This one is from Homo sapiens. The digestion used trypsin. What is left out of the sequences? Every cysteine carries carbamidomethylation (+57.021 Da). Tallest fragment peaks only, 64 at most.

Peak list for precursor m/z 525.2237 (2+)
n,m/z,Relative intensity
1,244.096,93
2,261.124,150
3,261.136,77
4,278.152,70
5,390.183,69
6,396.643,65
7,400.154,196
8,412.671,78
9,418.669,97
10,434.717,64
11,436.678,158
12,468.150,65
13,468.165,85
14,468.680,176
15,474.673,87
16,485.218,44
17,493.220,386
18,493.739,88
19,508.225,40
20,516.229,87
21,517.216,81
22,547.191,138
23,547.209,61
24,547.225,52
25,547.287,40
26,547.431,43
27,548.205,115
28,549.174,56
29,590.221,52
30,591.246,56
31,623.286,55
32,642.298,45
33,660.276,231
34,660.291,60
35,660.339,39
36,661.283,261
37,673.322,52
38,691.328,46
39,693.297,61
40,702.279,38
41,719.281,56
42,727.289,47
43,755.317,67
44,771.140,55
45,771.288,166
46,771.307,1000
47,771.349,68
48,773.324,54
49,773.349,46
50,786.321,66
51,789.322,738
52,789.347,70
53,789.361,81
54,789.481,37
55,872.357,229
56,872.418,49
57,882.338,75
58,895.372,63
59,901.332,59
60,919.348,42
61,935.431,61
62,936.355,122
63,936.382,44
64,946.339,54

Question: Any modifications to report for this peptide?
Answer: Yes. To be listed: oxidation on M2 and phosphorylation on Y5.

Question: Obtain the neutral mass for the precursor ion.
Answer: It comes to 1048.433 Da, via (m/z − 1.00728) × 2.

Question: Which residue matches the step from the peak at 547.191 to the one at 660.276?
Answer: The gap is 113.085, which matches leucine or isoleucine (L/I), residue mass 113.084.

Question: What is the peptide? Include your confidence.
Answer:
#1 LM[Oxidation]ELY[Phospho]ER 99%

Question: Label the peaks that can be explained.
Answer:
* 547.191 = y(3)
* 660.276 = y(4)
* 789.322 = y(5)
* 936.355 = y(6)
* 468.680 = y(6)++
* 261.124 = b(2)
* 771.307 = y(5)-H2O
* 872.357 = y(6)-CH4SO
* 436.678 = y(6)-CH4SO++
* 493.220 = prec-CH4SO++